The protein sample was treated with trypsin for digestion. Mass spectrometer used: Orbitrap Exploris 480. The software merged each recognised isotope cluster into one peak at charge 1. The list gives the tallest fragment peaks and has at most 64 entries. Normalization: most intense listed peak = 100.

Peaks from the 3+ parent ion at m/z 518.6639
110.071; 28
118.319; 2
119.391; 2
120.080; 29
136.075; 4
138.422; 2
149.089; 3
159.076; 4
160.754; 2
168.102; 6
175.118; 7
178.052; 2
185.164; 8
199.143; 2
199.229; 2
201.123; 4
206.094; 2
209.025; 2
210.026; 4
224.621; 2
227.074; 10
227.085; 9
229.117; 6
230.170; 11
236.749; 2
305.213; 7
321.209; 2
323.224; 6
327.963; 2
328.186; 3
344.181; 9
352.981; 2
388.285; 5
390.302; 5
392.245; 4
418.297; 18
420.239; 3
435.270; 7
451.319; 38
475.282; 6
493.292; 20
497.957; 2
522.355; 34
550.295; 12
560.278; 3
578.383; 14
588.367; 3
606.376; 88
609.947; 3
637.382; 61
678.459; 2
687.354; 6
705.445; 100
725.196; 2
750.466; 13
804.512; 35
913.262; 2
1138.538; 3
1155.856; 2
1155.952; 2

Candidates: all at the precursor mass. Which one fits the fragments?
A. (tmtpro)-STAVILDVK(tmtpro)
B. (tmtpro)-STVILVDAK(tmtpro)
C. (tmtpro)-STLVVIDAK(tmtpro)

(tmtpro)-STLVVIDAK(tmtpro), candidate C.

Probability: 0.99
Fragment assignments: 199.143 [internal VV], 201.123 [internal ID-CO], 229.117 [internal ID], 305.213 [cleaved tag], 328.186 [internal VID], 392.245 [b1], 451.319 [y1], 475.282 [b2-H2O], 493.292 [b2], 522.355 [y2], 578.383 [a3], 588.367 [b3-H2O], 606.376 [b3], 637.382 [y3], 705.445 [b4], 750.466 [y4], 804.512 [b5]